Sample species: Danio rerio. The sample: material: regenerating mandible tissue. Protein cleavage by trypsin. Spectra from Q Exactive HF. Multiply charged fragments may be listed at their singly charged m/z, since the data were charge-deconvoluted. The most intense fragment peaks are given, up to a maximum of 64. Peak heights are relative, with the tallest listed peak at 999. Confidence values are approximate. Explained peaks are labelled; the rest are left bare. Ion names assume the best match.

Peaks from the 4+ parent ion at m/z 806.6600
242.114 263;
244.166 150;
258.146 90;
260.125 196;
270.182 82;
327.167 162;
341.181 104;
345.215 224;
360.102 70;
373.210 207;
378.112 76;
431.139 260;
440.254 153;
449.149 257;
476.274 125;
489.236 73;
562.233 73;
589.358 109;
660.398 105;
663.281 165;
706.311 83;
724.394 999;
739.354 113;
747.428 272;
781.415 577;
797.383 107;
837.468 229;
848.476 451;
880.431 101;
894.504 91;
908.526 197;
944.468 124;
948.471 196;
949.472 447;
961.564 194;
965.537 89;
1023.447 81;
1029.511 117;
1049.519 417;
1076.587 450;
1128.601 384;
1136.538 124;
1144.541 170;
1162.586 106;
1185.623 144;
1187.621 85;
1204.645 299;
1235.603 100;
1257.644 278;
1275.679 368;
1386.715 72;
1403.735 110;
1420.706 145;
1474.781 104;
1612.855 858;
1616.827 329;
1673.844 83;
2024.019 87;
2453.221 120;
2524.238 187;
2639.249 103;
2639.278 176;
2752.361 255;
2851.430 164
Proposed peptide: unknown